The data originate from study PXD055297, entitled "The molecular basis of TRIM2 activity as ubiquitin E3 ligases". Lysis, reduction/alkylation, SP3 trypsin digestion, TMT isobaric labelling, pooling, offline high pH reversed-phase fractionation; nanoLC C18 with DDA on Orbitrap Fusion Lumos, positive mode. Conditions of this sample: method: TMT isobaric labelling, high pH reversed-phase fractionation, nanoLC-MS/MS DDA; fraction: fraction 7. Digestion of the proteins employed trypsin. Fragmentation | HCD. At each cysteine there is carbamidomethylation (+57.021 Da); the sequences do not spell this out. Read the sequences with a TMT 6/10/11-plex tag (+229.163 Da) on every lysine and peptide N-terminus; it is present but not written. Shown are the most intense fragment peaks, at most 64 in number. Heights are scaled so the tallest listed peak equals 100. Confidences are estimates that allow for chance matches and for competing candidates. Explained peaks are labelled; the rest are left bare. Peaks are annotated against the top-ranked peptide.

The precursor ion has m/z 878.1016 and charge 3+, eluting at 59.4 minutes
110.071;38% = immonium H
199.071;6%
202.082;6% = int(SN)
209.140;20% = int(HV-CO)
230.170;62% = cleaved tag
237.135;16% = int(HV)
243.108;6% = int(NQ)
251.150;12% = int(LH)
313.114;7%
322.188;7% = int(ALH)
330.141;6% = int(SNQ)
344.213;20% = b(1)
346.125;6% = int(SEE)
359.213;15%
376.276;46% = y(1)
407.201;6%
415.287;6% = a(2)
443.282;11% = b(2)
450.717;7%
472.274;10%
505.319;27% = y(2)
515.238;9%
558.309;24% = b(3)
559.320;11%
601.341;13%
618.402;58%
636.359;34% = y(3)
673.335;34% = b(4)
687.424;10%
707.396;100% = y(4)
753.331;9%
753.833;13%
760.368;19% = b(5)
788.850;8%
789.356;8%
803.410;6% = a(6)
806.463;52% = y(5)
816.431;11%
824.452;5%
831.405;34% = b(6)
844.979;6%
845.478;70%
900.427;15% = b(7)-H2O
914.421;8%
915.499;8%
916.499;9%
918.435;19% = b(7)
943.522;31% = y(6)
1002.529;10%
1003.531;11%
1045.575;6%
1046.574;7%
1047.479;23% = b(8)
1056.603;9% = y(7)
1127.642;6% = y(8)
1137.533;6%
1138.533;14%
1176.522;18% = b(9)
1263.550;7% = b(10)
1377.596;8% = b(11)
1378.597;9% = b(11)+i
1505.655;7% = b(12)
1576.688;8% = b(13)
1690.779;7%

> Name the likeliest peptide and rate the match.
NVDDSASEESNQALHVAMEK [almost certain]